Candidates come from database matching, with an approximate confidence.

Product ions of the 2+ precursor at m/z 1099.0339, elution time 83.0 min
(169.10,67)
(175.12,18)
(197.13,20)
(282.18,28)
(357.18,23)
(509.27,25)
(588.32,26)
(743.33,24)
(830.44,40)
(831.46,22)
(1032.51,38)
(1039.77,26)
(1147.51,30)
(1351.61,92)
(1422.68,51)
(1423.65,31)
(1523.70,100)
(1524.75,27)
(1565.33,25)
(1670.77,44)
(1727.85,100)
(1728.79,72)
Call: TSPALGFTAGFDSDLEWNLR (0.90)
Formula: C99H145N25O32
Precursor error: +2.0 ppm
Explained intensity: 54%
Bonds covered: 8 of 19
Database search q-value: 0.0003
Protein: Glucose-methanol-choline oxidoreductase N-terminal domain-containing protein (ASPBRDRAFT_134278, A0A1L9U9G4)
Location: 49-68
Protein's organism: Aspergillus brasiliensis
Precursor neutral mass: 2196.053 Da
Annotation:
175.12 → y1
588.32 → y4
830.44 → y6
1032.51 → y8
1351.61 → y11
1523.70 → y13
1670.77 → y14
357.18 → b4
509.27 → b6-H2O
169.10 → PA internal
282.18 → PAL internal

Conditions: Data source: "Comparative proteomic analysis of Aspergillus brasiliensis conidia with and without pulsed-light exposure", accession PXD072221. In terms of species, the sample is from Aspergillus brasiliensis CBS 101740. Shotgun proteomics compared Aspergillus brasiliensis conidia exposed to a high-fluence pulsed-light treatment (xenon lamp) with untreated conidia, to assess molecular alterations such as oxidative damage. Four biological replicates per condition, label-free. Experimental condition: strain: CBS 101740; material: conidia; treatment: untreated control; dose: 0 J/cm2. Proteolysis: trypsin. Spectra were acquired on Q Exactive HF.